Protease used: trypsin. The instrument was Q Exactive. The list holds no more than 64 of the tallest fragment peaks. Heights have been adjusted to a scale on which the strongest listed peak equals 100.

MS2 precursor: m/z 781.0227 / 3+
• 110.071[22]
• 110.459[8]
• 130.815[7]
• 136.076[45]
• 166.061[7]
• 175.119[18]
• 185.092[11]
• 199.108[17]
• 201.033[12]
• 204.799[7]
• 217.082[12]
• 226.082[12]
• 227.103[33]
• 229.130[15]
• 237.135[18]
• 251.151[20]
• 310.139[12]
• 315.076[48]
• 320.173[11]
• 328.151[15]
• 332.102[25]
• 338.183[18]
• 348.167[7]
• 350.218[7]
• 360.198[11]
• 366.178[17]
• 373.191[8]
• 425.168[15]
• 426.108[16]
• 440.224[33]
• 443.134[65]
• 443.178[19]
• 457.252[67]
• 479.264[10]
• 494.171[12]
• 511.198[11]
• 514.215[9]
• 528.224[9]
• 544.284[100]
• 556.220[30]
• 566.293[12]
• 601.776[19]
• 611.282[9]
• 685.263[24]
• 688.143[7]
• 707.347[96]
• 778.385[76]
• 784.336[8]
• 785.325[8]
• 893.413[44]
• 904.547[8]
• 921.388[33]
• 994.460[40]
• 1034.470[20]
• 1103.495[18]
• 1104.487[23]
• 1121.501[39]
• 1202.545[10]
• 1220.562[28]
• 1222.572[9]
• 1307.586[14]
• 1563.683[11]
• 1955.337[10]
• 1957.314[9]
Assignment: C(pyrocam)GNQLEVHLSPETDAYSPGQR
Reliability: 75%
Runners-up: another sequence or form [25%]
Measured neutral mass: 2340.046 Da
Peak annotations: 110.071 [imm(H)], 136.076 [imm(Y)], 175.119 [y1], 185.092 [int SP], 199.108 [int PE-CO], 201.033 [b2], 217.082 [int TD], 227.103 [int PE], 229.130 [y4²⁺], 237.135 [int VH], 251.151 [int HL], 310.139 [int PET-H2O], 315.076 [b3], 320.173 [int HLS-H2O], 328.151 [int PET], 338.183 [int HLS], 348.167 [int EVH-H2O], 350.218 [int VHL], 360.198 [y3], 366.178 [int EVH], 426.108 [b4-NH3], 440.224 [y4-NH3], 443.134 [b4], 443.178 [int PETD], 457.252 [y4], 479.264 [int LEVH], 514.215 [int PETDA], 528.224 [a5], 544.284 [y5], 556.220 [b5], 601.776 [y11-H2O²⁺], 685.263 [b6], 707.347 [y6], 778.385 [y7], 784.336 [b7], 893.413 [y8], 921.388 [b8], 994.460 [y9], 1034.470 [b9], 1103.495 [b10-H2O], 1104.487 [b10-NH3], 1121.501 [b10], 1202.545 [y11-H2O], 1220.562 [y11], 1307.586 [y12], 1563.683 [b14]